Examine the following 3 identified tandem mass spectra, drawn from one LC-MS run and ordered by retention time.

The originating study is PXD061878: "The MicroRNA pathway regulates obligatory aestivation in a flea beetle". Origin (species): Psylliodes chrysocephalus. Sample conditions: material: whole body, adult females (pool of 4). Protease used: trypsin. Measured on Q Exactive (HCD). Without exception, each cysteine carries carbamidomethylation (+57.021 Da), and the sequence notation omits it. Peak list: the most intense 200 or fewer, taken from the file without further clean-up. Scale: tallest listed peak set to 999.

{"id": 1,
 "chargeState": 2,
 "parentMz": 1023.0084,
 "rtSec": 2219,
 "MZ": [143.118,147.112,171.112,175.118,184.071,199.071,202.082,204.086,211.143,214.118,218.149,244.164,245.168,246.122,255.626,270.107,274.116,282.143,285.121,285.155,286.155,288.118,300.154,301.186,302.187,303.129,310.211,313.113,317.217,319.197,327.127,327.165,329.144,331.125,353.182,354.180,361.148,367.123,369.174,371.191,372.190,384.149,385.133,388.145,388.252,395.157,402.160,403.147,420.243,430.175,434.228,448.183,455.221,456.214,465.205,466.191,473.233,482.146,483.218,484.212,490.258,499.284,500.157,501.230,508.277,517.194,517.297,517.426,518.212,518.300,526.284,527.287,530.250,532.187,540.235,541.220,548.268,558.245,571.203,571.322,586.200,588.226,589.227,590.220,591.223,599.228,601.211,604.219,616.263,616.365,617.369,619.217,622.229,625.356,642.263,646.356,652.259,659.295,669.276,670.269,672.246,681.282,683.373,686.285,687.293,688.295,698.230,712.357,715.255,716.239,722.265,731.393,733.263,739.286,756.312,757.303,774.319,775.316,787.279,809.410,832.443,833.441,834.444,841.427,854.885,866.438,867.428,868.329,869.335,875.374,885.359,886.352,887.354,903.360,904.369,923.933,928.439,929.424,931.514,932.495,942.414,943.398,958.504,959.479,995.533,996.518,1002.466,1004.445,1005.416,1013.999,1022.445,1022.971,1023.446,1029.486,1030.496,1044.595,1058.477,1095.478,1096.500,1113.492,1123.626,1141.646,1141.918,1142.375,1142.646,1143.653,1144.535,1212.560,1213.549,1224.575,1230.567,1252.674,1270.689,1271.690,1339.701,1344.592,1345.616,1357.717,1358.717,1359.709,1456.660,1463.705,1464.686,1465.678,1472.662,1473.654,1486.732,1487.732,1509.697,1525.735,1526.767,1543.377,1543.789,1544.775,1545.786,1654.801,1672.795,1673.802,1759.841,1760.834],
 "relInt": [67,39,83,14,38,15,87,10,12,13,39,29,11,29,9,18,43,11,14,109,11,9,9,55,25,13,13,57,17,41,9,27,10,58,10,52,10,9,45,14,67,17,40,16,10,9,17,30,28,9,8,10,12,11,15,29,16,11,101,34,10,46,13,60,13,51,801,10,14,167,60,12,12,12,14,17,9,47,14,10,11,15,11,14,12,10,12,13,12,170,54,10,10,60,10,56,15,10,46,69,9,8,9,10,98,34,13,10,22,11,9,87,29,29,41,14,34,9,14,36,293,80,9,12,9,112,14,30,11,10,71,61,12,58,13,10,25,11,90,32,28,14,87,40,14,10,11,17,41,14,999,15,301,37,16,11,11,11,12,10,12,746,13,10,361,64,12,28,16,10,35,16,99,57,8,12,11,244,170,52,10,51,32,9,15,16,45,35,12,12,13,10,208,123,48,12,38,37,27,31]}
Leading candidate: AVNSEGESEPLVTDVPTTAK via the M+1 peak
Reliability: near certain
Lower-ranked matches: none in contention
Monoisotopic mass: 2043.0008 Da | Intensity explained: 61% | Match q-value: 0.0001
Marked peaks: 517.297 [y5], 1141.646 [y11], 1142.646 [y11 isotope], 832.443 [y8], 1357.717 [y13], 1543.789 [y15], 616.365 [y6], 1358.717 [y13 isotope], 518.300 [y5 isotope], 285.155 [b3], 483.218 [b5-H2O], 1270.689 [y12], 687.293 [b7], 931.514 [y9], 202.082 [internal-NS], 731.393 [y7], 171.112 [b2], 833.441 [y8 isotope], 885.359 [b9-H2O], 670.269 [b7-NH3], 372.190 [b4], 143.118 [a2], 1143.653 [y11 2nd isotope], 526.284 [internal-PLVTD], 501.230 [b5], 625.356 [internal-PLVTDV], 331.125 [internal-NSE], 903.360 [b9], 1271.690 [y12 isotope], 313.113 [internal-NSE-H2O], 301.186 [y3-H2O], 617.369 [y6 isotope], 354.180 [b4-H2O], 1359.709 [y13 2nd isotope], 558.245 [b6], 669.276 [b7-H2O], 499.284 [y5-H2O], 319.197 [y3], 756.312 [b8-H2O], 147.112 [y1], 218.149 [y2], 184.071 [internal-NS-H2O], 774.319 [b8], 688.295 [b7 isotope], 1760.834 [y17 isotope], 403.147 [internal-SEGE], 420.243 [y4], 1212.560 [b12], 1759.841 [y17], 928.439 [y18-H2O 2+], 302.187 [y3-H2O isotope], 541.220 [b6-NH3], 1252.674 [y12-H2O], 388.145 [internal-NSEG], 473.233 [a5], 540.235 [b6-H2O], 1013.999 [precursor-NH3 2+], 757.303 [b8-NH3], 371.191 [internal-PTTA], 904.369 [b9 isotope], 214.118 [internal-VN], 310.211 [internal-PLV], 1526.767 [y15-NH3], 1654.801 [y16-H2O], 1123.626 [y11-H2O], 1509.697 [b15-H2O], 527.287 [internal-PLVTD isotope], 211.143 [internal-PL], 286.155 [b3 isotope], 282.143 [internal-PTT-H2O], 1095.478 [b11-H2O], 1044.595 [y10], 875.374 [a9], 571.322 [y11 2+], 659.295 [a7], 1113.492 [b11], 775.316 [b8 isotope], 834.444 [y8 2nd isotope], 300.154 [internal-PTT], 1339.701 [y13-H2O]

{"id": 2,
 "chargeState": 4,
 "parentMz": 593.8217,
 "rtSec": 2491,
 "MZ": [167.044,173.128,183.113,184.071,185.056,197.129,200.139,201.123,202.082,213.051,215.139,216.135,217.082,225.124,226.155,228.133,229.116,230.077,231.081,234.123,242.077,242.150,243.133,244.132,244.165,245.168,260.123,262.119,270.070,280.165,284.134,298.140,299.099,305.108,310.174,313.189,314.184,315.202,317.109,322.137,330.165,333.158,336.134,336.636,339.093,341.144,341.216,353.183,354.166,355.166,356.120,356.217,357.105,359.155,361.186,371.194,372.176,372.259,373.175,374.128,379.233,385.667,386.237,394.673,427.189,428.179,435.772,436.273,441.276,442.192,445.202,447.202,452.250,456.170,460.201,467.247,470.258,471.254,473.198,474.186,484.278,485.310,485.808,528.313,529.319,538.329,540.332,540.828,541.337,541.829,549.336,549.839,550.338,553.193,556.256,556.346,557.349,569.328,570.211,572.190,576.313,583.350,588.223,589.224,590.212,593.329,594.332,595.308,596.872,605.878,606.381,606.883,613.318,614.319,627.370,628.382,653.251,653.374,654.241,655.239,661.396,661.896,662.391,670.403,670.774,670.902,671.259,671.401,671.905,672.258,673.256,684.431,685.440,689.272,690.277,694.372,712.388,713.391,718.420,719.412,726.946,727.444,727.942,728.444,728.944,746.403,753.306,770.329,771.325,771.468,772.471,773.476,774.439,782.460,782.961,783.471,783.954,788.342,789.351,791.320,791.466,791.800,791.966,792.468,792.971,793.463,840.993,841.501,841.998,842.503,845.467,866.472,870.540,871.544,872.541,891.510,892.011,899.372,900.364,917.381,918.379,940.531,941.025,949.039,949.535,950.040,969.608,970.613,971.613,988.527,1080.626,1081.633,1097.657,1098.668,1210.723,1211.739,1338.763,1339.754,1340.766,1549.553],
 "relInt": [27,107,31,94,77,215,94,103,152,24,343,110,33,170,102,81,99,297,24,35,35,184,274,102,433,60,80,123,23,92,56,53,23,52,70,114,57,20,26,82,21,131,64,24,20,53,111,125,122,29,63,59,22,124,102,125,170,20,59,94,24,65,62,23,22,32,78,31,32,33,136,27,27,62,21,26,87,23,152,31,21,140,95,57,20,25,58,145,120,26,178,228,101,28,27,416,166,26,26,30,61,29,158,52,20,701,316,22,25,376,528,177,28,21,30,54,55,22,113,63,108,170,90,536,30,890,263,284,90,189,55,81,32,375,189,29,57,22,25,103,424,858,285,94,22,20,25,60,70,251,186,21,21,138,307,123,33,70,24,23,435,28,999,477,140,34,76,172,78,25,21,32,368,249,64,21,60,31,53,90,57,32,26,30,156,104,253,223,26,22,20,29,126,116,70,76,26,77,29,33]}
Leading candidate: NDSGVDTVEIELQVVSKPSKPK via the M+3 peak
Reliability: near certain
Lower-ranked matches: none in contention
Monoisotopic mass: 2368.2486 Da | Intensity explained: 78% | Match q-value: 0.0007
Marked peaks: 791.966 [y14 2+ isotope], 670.902 [y12 2+ isotope], 727.444 [y13 2+ isotope], 670.403 [y12 2+], 606.381 [y11 2+ isotope], 792.468 [y14 2+ 2nd isotope], 791.466 [y14 2+], 244.165 [y2], 726.946 [y13 2+], 556.346 [y5], 605.878 [y11 2+], 689.272 [b7], 870.540 [y8], 215.139 [internal-EI-CO], 782.961 [y14-NH3 2+], 230.077 [b2], 727.942 [y13 2+ 2nd isotope], 671.401 [y12 2+ 2nd isotope], 243.133 [internal-EI], 671.259 [b7-H2O], 969.608 [y9], 771.468 [y7], 871.544 [y8 isotope], 549.839 [y10 2+ isotope], 970.613 [y9 isotope], 672.258 [b7-H2O isotope], 690.277 [b7 isotope], 772.471 [y7 isotope], 242.150 [internal-LQ], 549.336 [y10 2+], 606.883 [y11 2+ 2nd isotope], 841.501 [y15 2+ isotope], 225.124 [internal-EI-H2O], 661.896 [y12-NH3 2+], 372.176 [internal-EIE], 557.349 [y5 isotope], 588.223 [b6], 949.535 [y17 2+ isotope], 202.082 [a2], 473.198 [b5], 540.828 [y10-NH3 2+], 792.971 [y14 2+ 3rd isotope], 485.310 [y9 2+], 782.460 [y14-H2O 2+], 445.202 [a5], 1097.657 [y10], 371.194 [internal-ELQ], 353.183 [internal-ELQ-H2O], 359.155 [internal-DSGV], 354.166 [internal-EIE-H2O], 1098.668 [y10 isotope], 341.216 [internal-LQV], 216.135 [internal-SK], 661.396 [y12-H2O 2+], 173.128 [internal-TV-CO], 950.040 [y17 2+ 2nd isotope], 201.123 [internal-TV], 226.155 [y2-H2O], 550.338 [y10 2+ 2nd isotope], 229.116 [internal-VE], 485.808 [y9 2+ isotope], 200.139 [internal-QV-CO], 374.128 [b4], 728.444 [y13 2+ 3rd isotope], 662.391 [y12-NH3 2+ isotope], 917.381 [b9], 671.905 [y12 2+ 3rd isotope], 470.258 [internal-ELQV], 228.133 [internal-QV], 684.431 [y6], 841.998 [y15 2+ 2nd isotope], 435.772 [y8 2+], 840.993 [y15 2+], 788.342 [b8], 771.325 [b8-NH3], 872.541 [y8 2nd isotope], 356.120 [b4-H2O], 456.170 [b5-NH3], 386.237 [y7 2+], 892.011 [y16 2+ isotope], 245.168 [y2 isotope], 770.329 [b8-H2O], 356.217 [internal-IEL], 540.332 [y10-H2O 2+], 918.379 [b9 isotope], 673.256 [b7-H2O 2nd isotope], 900.364 [b9-NH3], 589.224 [b6 isotope], 217.082 [internal-DT], 685.440 [y6 isotope], 441.276 [y4-H2O], 940.531 [y17-NH3 2+], 183.113 [internal-TV-H2O], 436.273 [y8 2+ isotope], 899.372 [b9-H2O], 949.039 [y17 2+], 355.166 [internal-EIE-H2O isotope], 1081.633 [y10-NH3 isotope], 971.613 [y9 2nd isotope], 570.211 [b6-H2O], 317.109 [b3], 941.025 [y17-NH3 2+ isotope], 538.329 [y5-H2O], 842.503 [y15 2+ 3rd isotope], 718.420 [y13-NH3 2+], 596.872 [y11-H2O 2+], 213.051 [b2-NH3], 231.081 [b2 isotope], 789.351 [b8 isotope], 299.099 [b3-H2O], 357.105 [b4-NH3], 891.510 [y16 2+], 484.278 [internal-IELQ], 330.165 [internal-TVE], 773.476 [y7 2nd isotope], 315.202 [internal-VSK], 372.259 [y3], 1080.626 [y10-NH3]

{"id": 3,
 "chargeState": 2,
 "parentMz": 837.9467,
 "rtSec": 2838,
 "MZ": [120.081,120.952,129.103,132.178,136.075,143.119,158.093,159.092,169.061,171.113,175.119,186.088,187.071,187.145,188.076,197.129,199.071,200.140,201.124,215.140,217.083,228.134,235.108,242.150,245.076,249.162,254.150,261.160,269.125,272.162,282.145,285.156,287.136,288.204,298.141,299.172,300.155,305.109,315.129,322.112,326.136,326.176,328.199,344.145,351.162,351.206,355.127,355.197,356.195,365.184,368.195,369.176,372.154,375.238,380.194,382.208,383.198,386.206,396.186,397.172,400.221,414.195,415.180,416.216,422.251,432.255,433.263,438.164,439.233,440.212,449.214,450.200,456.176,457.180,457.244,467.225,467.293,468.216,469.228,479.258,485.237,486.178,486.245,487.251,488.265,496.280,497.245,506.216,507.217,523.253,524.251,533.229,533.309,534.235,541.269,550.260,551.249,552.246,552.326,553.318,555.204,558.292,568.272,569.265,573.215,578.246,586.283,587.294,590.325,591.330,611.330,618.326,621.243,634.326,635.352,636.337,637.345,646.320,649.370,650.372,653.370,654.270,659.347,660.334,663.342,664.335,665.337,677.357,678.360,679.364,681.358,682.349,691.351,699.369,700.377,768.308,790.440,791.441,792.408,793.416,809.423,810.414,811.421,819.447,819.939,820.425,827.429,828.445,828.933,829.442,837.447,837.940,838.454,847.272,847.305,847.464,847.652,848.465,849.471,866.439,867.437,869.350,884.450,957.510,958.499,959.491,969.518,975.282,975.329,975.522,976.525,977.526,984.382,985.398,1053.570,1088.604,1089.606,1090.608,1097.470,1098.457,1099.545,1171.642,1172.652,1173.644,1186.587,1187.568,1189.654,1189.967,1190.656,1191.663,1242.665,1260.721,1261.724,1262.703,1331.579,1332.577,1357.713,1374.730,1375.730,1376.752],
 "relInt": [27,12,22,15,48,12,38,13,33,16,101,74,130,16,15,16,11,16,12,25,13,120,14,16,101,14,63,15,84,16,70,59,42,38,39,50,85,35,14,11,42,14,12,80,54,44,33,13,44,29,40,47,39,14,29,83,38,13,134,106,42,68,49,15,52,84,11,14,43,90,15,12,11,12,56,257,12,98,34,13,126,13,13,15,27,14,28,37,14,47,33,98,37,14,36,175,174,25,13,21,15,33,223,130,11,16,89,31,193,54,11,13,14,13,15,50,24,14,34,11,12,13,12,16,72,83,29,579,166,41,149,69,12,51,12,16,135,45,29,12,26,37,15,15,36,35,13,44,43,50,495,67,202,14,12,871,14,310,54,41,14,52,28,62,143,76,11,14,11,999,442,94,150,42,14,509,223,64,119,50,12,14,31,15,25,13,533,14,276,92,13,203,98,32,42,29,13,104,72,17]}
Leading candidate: EGLNATIQGISGTGSLR via the M+1 peak
Reliability: near certain
Lower-ranked matches: none in contention
Monoisotopic mass: 1672.8744 Da | Intensity explained: 68% | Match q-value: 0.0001
Marked peaks: 975.522 [y10], 847.464 [y9], 677.357 [y7], 1189.654 [y12], 1088.604 [y11], 837.447 [precursor 2+], 976.525 [y10 isotope], 848.465 [y9 isotope], 1190.656 [y12 isotope], 467.225 [b5-H2O], 568.272 [b6-H2O], 1089.606 [y11 isotope], 590.325 [y6], 678.360 [y7 isotope], 681.358 [b7-H2O], 958.499 [y10-NH3], 790.440 [y8], 396.186 [b4-H2O], 187.071 [b2], 485.237 [b5], 228.134 [internal-LN], 397.172 [b4-NH3], 1374.730 [y14], 175.119 [y1], 977.526 [y10 2nd isotope], 1191.663 [y12 2nd isotope], 586.283 [b6], 300.155 [b3], 269.125 [internal-NAT-H2O], 432.255 [y4], 186.088 [internal-NA], 1375.730 [y14 isotope], 282.145 [b3-H2O], 682.349 [b7-NH3], 414.195 [b4], 1090.608 [y11 2nd isotope], 957.510 [y10-H2O], 285.156 [internal-GLN], 457.244 [a5], 591.330 [y6 isotope], 849.471 [y9 2nd isotope], 699.369 [b7], 829.442 [precursor-NH3 2+ isotope], 299.172 [internal-LNA], 791.441 [y8 isotope], 356.195 [internal-GLNA], 828.445 [precursor-H2O 2+], 828.933 [precursor-NH3 2+], 400.221 [internal-LNAT], 287.136 [internal-NAT], 866.439 [b9-H2O], 679.364 [y7 2nd isotope], 158.093 [y1-NH3], 288.204 [y2], 533.309 [y5], 169.061 [b2-H2O], 558.292 [a6], 1172.652 [y12-H2O isotope], 884.450 [b9], 488.265 [y10 2+], 809.423 [b8-H2O], 215.140 [internal-TI], 660.334 [y7-NH3], 200.140 [internal-LN-CO], 171.113 [internal-GL], 242.150 [internal-IQ], 187.145 [internal-TI-CO], 197.129 [internal-TI-H2O], 272.162 [a3], 188.076 [b2 isotope], 1171.642 [y12-H2O], 375.238 [y3], 867.437 [b9-H2O isotope], 479.258 [y10-H2O 2+], 1357.713 [y14-NH3], 386.206 [a4], 486.245 [b5 isotope], 827.429 [b8], 143.119 [internal-GL-CO], 659.347 [y7-H2O], 201.124 [internal-IS], 700.377 [b7 isotope], 433.263 [y4 isotope]